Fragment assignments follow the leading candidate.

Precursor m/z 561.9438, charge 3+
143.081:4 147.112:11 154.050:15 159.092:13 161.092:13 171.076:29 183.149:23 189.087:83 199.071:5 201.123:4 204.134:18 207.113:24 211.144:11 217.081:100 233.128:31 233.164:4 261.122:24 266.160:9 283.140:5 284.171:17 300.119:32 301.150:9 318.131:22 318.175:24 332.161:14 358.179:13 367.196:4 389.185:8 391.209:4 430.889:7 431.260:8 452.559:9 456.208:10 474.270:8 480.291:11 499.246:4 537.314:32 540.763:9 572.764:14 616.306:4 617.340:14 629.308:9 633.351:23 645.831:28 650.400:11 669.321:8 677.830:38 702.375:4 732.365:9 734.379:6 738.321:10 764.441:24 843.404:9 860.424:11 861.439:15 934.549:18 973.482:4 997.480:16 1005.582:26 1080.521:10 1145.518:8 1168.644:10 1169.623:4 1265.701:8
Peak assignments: 147.11 -> y1, 204.13 -> y2, 318.18 -> y3, 431.26 -> y4, 617.34 -> y5, 732.37 -> y6, 860.42 -> y7, 997.48 -> y8, 499.25 -> y8++, 572.76 -> y9++, 629.31 -> y10++, 677.83 -> y11++, 734.38 -> y12++, 217.08 -> b2, 301.15 -> y3-NH3, 843.40 -> y7-NH3, 1080.52 -> y9-CH4SO, 540.76 -> y9-CH4SO++, 645.83 -> y11-CH4SO++, 702.38 -> y12-CH4SO++, 199.07 -> b2-H2O, 669.32 -> b6-H2O, 189.09 -> a2, 183.15 -> int LP-CO, 211.14 -> int LP, 358.18 -> int PIM[Oxidation], 738.32 -> int PIM[Oxidation]HQD, 159.09 -> imm. W
First choice: SELPIM[Oxidation]HQDWLNGK
Confidence: 99%
Modified residues: oxidation on M6
Chemical formula: C74H114N20O23S
Precursor error: +0.6 ppm
Share of listed intensity explained: 51%
Bonds covered: 12 of 13
Observed mass: 1682.810 Da
Cleavage: one end was not made by the enzyme

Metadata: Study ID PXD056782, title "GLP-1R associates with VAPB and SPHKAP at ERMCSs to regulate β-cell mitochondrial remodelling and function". The sample was prepared from Rattus norvegicus. Recorded for this sample: material: beta cell line (insulinoma cells); extract: anti-FLAG co-immunoprecipitate, on-bead tryptic digest. Protein digestion was performed with trypsin. Instrument: Q Exactive, HCD.